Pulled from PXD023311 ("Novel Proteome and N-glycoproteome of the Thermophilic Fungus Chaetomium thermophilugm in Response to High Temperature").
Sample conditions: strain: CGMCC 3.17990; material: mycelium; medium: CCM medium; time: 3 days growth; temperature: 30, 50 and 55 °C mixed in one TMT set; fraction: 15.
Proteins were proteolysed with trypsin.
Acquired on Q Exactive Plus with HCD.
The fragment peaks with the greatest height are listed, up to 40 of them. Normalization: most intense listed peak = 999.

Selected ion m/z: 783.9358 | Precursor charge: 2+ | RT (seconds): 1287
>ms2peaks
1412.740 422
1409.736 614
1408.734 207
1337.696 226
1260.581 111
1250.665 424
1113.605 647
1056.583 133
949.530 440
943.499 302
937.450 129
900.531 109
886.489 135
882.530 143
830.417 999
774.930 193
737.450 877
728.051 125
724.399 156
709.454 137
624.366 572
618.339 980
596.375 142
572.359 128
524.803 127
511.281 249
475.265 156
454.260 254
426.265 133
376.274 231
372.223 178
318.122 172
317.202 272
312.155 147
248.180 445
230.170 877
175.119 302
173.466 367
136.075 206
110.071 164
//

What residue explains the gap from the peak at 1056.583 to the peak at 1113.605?
Observed difference: 57.022. Matching residue: glycine (G). Residue mass: 57.021.

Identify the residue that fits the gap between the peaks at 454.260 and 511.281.
Gap: 57.021 | Match: glycine (G) | Residue mass: 57.021

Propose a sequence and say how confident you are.
(+229.16)-SHGLIPDVIAC(+57.02)R
Estimated confidence: 99%

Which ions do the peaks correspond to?
175.119 → y1
618.339 → y5
830.417 → y7
943.499 → y8
1056.583 → y9
1113.605 → y10
1250.665 → y11
317.202 → b1
454.260 → b2
511.281 → b3
624.366 → b4
737.450 → b5
949.530 → b7
475.265 → b7 2+
524.803 → b8 2+
318.122 → y2-NH3
426.265 → a2
596.375 → a4
709.454 → a5
774.930 → p-H2O 2+
312.155 → internal PDV
110.071 → immonium H
230.170 → whole tag

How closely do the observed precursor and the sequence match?
Error in ppm: +1.3 (calculated m/z 783.9348).

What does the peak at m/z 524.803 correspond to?
That peak, m/z 524.803, is b8 2+: the first 8 residues (SHGLIPDV), charge 2+.

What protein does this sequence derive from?
CTP synthase (CTHT_0000390, G0RXU2, Chaetomium thermophilum), residues 204 to 215.

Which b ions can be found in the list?
b1, b2, b3, b4, b5, b7 and b8.